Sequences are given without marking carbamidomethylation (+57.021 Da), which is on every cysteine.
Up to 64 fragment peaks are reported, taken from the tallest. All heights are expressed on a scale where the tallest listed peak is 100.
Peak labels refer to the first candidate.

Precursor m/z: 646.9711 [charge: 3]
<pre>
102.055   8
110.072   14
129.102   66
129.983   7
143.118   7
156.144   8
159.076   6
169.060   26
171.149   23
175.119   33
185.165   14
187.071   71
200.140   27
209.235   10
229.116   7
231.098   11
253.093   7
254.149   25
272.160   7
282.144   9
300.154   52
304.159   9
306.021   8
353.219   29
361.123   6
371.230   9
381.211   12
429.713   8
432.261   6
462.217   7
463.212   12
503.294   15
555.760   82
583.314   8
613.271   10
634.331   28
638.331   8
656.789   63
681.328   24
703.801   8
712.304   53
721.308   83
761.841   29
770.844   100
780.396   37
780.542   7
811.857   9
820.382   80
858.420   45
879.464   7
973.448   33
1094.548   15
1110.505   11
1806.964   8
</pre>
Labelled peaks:
175.119 → y1
304.159 → y2
432.261 → y3
503.294 → y4
634.331 → y5
858.420 → y7
429.713 → y7++
973.448 → y8
1110.505 → y9
555.760 → y9++
613.271 → y10++
656.789 → y11++
721.308 → y12++
770.844 → y13++
820.382 → y14++
187.071 → b2
300.154 → b3
712.304 → y12-H2O++
761.841 → y13-H2O++
811.857 → y14-NH3++
169.060 → b2-H2O
282.144 → b3-H2O
381.211 → b4-H2O
102.055 → a1
159.076 → a2
272.160 → a3
200.140 → internal AK
229.116 → internal VE
253.093 → internal N[+0.9840]H
110.072 → H immonium
Sequences that fit: {"EGIVVESN[+0.9840]HDSHMAKER": "99%"}
Modifications: deamidation on N8 | Formula: C79H127N25O30S | Theoretical neutral mass: 1937.8901 Da | Mass error: +0.7 ppm | Protein: Na(+)/H(+) exchange regulatory cofactor NHE-RF3 (PDZK1, Q5T2W1) | Species: Homo sapiens | Residues the ladder does not order: E1-G2, S11-H12

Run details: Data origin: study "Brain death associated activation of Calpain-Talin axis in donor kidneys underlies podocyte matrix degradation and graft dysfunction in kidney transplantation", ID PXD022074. Species: Homo sapiens. The sample: run type: fraction series; material: kidney cortex biopsy, pooled; fraction: gel slice 11. The proteins had been digested by trypsin. Acquisition was done on Q Exactive HF.